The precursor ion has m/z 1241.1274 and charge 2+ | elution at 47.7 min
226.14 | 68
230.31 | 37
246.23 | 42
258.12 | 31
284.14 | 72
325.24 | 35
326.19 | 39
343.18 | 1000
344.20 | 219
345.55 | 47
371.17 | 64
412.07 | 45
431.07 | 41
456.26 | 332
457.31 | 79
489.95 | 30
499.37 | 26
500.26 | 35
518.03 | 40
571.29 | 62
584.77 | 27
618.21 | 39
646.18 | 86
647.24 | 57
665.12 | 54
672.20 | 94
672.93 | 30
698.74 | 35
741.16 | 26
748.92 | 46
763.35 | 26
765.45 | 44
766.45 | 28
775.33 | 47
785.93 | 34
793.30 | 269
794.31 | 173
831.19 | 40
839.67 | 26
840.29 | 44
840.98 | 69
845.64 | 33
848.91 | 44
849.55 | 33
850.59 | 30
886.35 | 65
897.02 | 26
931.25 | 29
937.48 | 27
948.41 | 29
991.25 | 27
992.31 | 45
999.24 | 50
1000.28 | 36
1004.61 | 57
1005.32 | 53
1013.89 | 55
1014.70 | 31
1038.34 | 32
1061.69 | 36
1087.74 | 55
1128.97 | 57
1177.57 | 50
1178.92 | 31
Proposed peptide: KPGESFFPTSTTDEATLTDIPVK (very high)
Mods: none
Chemical formula: C111H173N25O39
Calculated mass: 2480.2323 Da
Bonds covered: 9 of 22
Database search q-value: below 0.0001
Protein match: CdaA regulatory protein CdaR (cdaR, O34659)
Ions assigned: 226.14 is b2; 246.23 is y2; 325.24 is y3-H2O; 326.19 is y3-NH3; 343.18 is y3; 412.07 is b4; 456.26 is y4; 457.31 is y4 isotope; 571.29 is y5; 618.21 is a6; 646.18 is b6; 672.20 is y6; 775.33 is b7-H2O; 793.30 is b7; 794.31 is b7 isotope

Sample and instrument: Material from Bacillus subtilis subsp. subtilis NCIB 3610 = ATCC 6051 = DSM 10 was analysed. The sample: strain: NCIB 3610; material: pellicle biofilm cells; time: 32 h. Proteolytic enzyme: trypsin. These are HCD spectra. Fragments were measured at unit resolution, so match them within 0.5 m/z.